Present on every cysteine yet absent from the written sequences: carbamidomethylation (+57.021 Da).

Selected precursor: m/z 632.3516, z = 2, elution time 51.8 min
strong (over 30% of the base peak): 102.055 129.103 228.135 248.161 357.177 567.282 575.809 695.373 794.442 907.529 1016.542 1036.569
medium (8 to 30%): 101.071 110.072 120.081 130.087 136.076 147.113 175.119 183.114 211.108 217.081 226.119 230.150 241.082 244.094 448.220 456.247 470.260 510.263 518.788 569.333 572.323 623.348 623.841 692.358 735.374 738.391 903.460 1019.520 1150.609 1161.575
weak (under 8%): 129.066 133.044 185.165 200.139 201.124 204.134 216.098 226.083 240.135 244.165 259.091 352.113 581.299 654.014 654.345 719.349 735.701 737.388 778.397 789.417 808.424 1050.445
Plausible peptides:
1. INELVKGFDTK [0.99]
Mods: none | Intensity explained: 72% | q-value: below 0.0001 | Neutral mass: 1262.689 Da | Residues the ladder does not order: G7-D9
What each peak is: {"immonium E": 102.055, "immonium F": 120.081, "y1-H2O": 129.103, "y1-NH3": 130.087, "y1": 147.113, "a2": 200.139, "b2-NH3": 211.108, "internal NE-CO": 216.098, "internal DT": 217.081, "internal NE-H2O": 226.083, "b2": 228.135, "y2-H2O": 230.150, "internal NE": 244.094, "y2": 248.161, "b3": 357.177, "internal KGFD": 448.220, "internal NELV": 456.247, "b4": 470.260, "y9²⁺": 518.788, "y5": 567.282, "b5": 569.333, "y10²⁺": 575.809, "precursor-H2O²⁺": 623.348, "precursor-NH3²⁺": 623.841, "y6": 695.373, "y7": 794.442, "y8": 907.529, "b9": 1016.542, "y9": 1036.569, "y10": 1150.609}

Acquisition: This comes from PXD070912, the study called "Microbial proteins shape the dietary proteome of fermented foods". The sample: material: tempeh; extract: SDS lysate, S-Trap tryptic peptides. Cleaved with trypsin. The mass spectrometer used was Orbitrap Exploris 480, with HCD as the fragmentation method.